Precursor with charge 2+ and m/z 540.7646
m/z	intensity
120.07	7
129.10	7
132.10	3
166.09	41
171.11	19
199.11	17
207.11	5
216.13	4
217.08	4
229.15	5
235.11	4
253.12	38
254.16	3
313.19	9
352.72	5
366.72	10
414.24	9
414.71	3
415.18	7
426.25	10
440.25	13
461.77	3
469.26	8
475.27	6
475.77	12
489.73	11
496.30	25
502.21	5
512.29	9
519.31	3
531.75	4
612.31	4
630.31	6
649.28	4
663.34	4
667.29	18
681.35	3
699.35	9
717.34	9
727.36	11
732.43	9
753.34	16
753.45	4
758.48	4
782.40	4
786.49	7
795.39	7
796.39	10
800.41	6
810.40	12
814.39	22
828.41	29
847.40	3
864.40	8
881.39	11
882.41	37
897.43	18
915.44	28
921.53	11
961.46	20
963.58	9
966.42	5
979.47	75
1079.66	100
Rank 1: TPSKPTSESF [99%]
Formula: C47H73N11O18
Calculated mass: 1079.5135 Da
Precursor error: +1.1 ppm
Bonds covered: 6 of 9
Protein match: Dedicator of cytokinesis protein 2 (DOCK2, Q92608)
Protein positions: 1657-1666
Order not fixed by the main ion series: P5-E8
Peak annotations:
120.07	7	unassigned
129.10	7	unassigned
132.10	3	unassigned
166.09	41	y1
171.11	19	a2
199.11	17	b2
207.11	5	unassigned
216.13	4	int. SK
217.08	4	int. SE
229.15	5	unassigned
235.11	4	y2-H2O
253.12	38	y2
254.16	3	unassigned
313.19	9	int. PSK
352.72	5	unassigned
366.72	10	unassigned
414.24	9	b4
414.71	3	b8 2+
415.18	7	int. PTSE
426.25	10	unassigned
440.25	13	unassigned
461.77	3	unassigned
469.26	8	unassigned
475.27	6	unassigned
475.77	12	unassigned
489.73	11	unassigned
496.30	25	unassigned
502.21	5	int. PTSES
512.29	9	unassigned
519.31	3	unassigned
531.75	4	p-H2O 2+
612.31	4	unassigned
630.31	6	unassigned
649.28	4	y6-H2O
663.34	4	unassigned
667.29	18	y6
681.35	3	b7-H2O
699.35	9	unassigned
717.34	9	unassigned
727.36	11	unassigned
732.43	9	unassigned
753.34	16	unassigned
753.45	4	unassigned
758.48	4	unassigned
782.40	4	unassigned
786.49	7	unassigned
795.39	7	y7
796.39	10	unassigned
800.41	6	a8
810.40	12	b8-H2O
814.39	22	unassigned
828.41	29	b8
847.40	3	unassigned
864.40	8	unassigned
881.39	11	unassigned
882.41	37	y8
897.43	18	b9-H2O
915.44	28	b9
921.53	11	unassigned
961.46	20	y9-H2O
963.58	9	unassigned
966.42	5	unassigned
979.47	75	y9
1079.66	100	unassigned

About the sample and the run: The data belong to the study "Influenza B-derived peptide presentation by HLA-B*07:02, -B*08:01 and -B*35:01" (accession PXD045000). Sample: Homo sapiens. Recorded for this sample: strain: C1R.B*07:02; material: B-lymphoblastoid cells; genotype: transfected with HLA-B*07:02; treatment: uninfected; extract: HLA class I peptides immunopurified with W6/32 antibody; fraction: pool 8. Undigested sample; no protease applied. Instrument used: Q Exactive.